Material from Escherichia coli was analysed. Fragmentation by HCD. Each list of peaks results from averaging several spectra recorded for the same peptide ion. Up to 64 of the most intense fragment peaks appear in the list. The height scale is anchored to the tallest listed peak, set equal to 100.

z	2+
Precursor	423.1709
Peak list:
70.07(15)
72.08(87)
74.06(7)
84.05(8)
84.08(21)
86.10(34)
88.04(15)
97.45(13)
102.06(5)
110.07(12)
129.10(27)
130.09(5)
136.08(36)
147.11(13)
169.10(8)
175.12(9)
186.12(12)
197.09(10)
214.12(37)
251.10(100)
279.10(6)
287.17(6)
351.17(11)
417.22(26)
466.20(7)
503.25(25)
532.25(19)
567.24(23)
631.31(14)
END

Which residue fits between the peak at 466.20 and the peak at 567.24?
Observed difference: 101.04. Matching residue: threonine (T). Residue mass: 101.05.

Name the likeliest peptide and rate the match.
DYTDGM[Oxidation]K (prob. 0.99)

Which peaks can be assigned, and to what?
{"a2": 251.10, "imm Y": 136.08, "y1-H2O": 129.10, "y5-CH4SO": 503.25, "y5": 567.24, "imm K-NH3": 84.08, "a1": 88.04, "y1": 147.11, "y3": 351.17, "y4": 466.20, "imm T": 74.06, "b2": 279.10, "y3-CH4SO": 287.17, "y1-NH3": 130.09}

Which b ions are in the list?
b2.